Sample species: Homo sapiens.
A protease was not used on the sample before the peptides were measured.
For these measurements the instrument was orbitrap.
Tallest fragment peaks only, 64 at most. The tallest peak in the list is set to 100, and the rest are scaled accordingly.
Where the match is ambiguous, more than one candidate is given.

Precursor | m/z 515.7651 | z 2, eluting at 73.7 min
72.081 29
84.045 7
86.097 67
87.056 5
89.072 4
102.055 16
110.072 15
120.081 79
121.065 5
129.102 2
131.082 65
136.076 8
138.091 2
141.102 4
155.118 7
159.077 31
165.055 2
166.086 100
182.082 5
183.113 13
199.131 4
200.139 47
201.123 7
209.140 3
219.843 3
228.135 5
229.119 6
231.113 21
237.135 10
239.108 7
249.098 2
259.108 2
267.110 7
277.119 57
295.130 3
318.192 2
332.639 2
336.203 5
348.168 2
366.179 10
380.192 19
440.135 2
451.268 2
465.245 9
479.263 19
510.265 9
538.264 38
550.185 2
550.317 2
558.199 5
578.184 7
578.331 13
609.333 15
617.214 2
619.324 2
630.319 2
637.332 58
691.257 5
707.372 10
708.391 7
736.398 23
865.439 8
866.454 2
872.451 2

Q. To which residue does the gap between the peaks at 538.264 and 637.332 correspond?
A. Here the gap is 99.068, a match for valine (V) with its residue mass of 99.068.

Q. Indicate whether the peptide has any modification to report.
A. Modifications to report: none.

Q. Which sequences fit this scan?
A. SALEHVVEF [99%]

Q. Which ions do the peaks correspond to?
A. y1 at 166.086 | y2 at 295.130 | y5 at 630.319 | y6++ at 380.192 | y7 at 872.451 | b2 at 159.077 | b5 at 538.264 | b6 at 637.332 | b7 at 736.398 | b8 at 865.439 | y2-H2O at 277.119 | b6-H2O at 619.324 | a2 at 131.082 | a5 at 510.265 | a6 at 609.333 | int(VE-CO) at 201.123 | int(HV-CO) at 209.140 | int(VE) at 229.119 | int(HV) at 237.135 | int(EH-H2O) at 249.098 | int(EH) at 267.110 | int(HVV) at 336.203 | int(EHV-H2O) at 348.168 | int(EHV) at 366.179 | int(EHVV) at 465.245 | int(LEHV) at 479.263 | imm V at 72.081 | imm E-H2O at 84.045 | imm L/I at 86.097 | imm E at 102.055 | imm H at 110.072 | imm F at 120.081

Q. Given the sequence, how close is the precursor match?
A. The expected m/z is 515.7638, making the error +2.5 ppm.

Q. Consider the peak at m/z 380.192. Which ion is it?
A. The ion at m/z 380.192 is y6++, corresponding to the last 6 residues (EHVVEF), charge 2+.